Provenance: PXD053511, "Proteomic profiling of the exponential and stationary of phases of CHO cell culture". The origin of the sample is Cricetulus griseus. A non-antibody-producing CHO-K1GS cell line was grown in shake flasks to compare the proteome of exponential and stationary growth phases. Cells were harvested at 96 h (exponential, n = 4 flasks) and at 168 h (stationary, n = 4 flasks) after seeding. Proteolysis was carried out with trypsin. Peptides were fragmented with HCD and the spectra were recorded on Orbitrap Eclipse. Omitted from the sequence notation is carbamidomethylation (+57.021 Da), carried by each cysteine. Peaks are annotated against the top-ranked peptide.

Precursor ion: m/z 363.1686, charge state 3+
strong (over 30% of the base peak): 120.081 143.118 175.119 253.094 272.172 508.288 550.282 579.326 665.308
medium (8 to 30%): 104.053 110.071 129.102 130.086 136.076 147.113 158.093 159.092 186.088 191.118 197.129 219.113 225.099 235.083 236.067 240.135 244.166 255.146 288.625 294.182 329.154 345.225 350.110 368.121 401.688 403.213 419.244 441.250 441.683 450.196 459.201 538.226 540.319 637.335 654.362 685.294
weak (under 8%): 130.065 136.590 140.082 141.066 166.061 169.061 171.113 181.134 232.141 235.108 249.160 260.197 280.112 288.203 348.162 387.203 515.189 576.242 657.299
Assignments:
175.119	y1 +R
272.172	y2 +P
136.590	y2 2+
403.213	y3 +M
550.282	y4 +F
665.308	y5 +D
401.688	y6 2+ +H
459.201	y7 2+ +D
171.113	b2 +GL
538.226	b5 +DHD
685.294	b6 +F
158.093	y1-NH3
255.146	y2-NH3
450.196	y7-H2O 2+
143.118	a2
657.299	a6
225.099	int. DH-CO
253.094	int. DH
368.121	int. DHD
515.189	int. DHDF
104.053	imm. M
110.071	imm. H
120.081	imm. F
Match: GLDHDFMPR (fairly confident, 90%)
Elemental formula: C47H70N14O14S
Calculated monoisotopic mass: 1086.4917 Da
Explained intensity: 57%
Backbone bonds with an ion: 7 of 8
Order not fixed by the main ion series: G1-L2